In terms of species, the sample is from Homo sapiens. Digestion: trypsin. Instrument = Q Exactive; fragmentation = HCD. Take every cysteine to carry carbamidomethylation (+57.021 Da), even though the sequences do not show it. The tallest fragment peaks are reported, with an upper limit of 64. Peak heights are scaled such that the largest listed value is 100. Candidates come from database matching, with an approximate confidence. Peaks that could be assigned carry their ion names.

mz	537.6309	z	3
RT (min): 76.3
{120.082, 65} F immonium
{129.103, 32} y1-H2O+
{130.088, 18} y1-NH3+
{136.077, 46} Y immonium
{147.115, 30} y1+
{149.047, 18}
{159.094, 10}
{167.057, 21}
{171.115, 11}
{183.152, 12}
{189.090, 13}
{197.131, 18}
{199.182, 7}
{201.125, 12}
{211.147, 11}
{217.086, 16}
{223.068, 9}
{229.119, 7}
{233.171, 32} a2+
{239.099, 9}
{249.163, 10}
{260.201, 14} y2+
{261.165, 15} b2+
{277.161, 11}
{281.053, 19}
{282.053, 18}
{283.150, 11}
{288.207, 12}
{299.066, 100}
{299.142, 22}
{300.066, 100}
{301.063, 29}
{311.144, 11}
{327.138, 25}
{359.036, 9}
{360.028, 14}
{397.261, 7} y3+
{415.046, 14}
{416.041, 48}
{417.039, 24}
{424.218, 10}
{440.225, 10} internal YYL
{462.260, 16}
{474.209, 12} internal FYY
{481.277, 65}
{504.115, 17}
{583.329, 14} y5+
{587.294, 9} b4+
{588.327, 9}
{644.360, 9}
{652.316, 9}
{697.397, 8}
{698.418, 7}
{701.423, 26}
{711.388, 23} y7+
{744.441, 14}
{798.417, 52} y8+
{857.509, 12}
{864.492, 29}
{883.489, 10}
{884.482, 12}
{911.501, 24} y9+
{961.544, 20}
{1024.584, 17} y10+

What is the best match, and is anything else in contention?
IFYYLLSGAGEHLK (near certain, 99%)

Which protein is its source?
Myosin-9 (MYH9, P35579), residues 276 to 289.

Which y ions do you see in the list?
y1, y2, y3, y5, y7, y8, y9 and y10.

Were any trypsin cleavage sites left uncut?
Missed sites: 0.

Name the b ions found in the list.
b2 and b4.